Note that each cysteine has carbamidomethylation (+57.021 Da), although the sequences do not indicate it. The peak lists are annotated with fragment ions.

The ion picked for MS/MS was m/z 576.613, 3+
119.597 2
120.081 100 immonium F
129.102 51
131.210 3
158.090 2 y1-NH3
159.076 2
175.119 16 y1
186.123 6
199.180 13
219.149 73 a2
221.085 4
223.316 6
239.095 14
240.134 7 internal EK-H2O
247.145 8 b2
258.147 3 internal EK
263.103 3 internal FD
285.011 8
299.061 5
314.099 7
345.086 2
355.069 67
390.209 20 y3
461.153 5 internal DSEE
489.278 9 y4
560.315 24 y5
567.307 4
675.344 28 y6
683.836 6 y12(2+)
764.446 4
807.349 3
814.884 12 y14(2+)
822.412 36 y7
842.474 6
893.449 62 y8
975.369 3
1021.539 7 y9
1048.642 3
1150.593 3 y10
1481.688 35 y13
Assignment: VFDSEEKAFDAVSQR
Probability: 0.99
Elemental formula: C75H114N20O27; Theoretical neutral mass: 1726.8162 Da; Explained intensity: 68%; Bonds covered: 12 of 14; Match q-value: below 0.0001; Organism: Nitrososphaera viennensis

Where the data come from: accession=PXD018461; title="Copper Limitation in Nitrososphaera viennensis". Material from Nitrososphaera viennensis EN76 was analysed. Experimental condition: strain: EN76; material: cells; treatment: copper limitation (TETA chelator); time: 13 days; extract: TRIzol protein extract. Protein cleavage by trypsin. Acquisition instrument: Q Exactive Plus. These are deconvoluted peaks, so an ion of higher charge, the precursor included, can appear at its 1+ m/z.